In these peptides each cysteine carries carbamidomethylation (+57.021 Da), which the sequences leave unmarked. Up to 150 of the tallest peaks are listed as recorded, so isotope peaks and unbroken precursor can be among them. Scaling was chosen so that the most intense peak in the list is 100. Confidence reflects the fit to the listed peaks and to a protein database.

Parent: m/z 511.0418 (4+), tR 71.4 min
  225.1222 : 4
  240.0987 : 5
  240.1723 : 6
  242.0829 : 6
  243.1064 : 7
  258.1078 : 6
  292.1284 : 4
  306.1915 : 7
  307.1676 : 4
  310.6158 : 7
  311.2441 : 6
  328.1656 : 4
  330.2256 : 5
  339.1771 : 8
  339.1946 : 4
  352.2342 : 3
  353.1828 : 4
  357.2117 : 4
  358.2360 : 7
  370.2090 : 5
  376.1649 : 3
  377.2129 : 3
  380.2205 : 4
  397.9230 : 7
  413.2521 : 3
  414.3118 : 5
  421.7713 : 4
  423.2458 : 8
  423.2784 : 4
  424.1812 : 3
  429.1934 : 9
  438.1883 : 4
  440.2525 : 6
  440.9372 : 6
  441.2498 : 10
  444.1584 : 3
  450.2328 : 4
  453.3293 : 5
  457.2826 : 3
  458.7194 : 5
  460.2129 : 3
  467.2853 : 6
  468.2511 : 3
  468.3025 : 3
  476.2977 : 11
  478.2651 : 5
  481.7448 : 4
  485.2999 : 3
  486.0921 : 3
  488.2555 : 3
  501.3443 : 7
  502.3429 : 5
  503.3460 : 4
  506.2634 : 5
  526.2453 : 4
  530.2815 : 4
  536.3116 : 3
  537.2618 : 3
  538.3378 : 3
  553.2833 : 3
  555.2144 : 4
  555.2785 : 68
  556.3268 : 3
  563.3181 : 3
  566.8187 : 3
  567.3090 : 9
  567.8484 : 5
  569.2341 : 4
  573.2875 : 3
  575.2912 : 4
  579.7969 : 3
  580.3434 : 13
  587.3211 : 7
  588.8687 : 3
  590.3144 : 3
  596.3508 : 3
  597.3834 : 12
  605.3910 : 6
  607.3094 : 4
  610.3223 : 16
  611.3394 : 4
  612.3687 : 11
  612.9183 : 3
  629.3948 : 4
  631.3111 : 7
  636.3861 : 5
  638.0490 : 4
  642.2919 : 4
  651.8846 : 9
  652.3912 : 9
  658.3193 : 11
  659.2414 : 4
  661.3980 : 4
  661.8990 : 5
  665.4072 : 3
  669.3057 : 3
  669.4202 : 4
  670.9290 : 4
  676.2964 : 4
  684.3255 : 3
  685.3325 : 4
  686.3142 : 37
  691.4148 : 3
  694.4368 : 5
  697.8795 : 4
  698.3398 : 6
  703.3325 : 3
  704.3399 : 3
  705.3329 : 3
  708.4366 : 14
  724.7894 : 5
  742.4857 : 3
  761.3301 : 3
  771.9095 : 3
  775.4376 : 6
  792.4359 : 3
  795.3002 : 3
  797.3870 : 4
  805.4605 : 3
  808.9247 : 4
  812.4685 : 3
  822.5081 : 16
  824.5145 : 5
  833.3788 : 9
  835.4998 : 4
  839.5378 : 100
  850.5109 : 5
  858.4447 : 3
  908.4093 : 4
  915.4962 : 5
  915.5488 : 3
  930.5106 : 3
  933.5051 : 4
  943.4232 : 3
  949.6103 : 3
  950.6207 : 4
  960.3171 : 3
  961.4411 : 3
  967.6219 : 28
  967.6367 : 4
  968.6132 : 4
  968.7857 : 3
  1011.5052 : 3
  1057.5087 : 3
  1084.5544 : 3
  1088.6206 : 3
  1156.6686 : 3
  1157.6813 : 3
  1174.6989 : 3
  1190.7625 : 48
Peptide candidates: {"ESKIDMEQLKPLQQLIK": "90%"}
Formula: C90H157N23O28S
Calculated monoisotopic mass: 2040.1289 Da
Precursor error: +4.5 ppm
Intensity explained: 32%
Bonds covered: 11 of 16
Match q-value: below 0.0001
Order not shown by the fragments: S2-I4, Q14-K17
Peak labels: {"370.2090": "LQQ internal", "440.2525": "b4-H2O", "488.2555": "KIDM internal", "501.3443": "y4", "502.3429": "y4 13C", "555.2785": "b5-H2O", "573.2875": "b5", "612.3687": "y5-NH3", "629.3948": "y5", "638.0490": "y16+++", "669.4202": "y11++", "686.3142": "b6-H2O", "697.8795": "b12-H2O++", "704.3399": "b6", "742.4857": "y6", "792.4359": "y13++", "822.5081": "y7-NH3", "833.3788": "b7", "839.5378": "y7", "943.4232": "b8-H2O", "950.6207": "y8-NH3", "961.4411": "b8", "967.6367": "y8", "1057.5087": "b9-NH3"}

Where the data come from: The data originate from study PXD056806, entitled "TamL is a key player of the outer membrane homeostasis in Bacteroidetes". Sample: Flavobacterium johnsoniae. Experimental condition: medium: CYE medium. Digestion of the proteins employed trypsin. What were the spectra measured on? timsTOF Pro.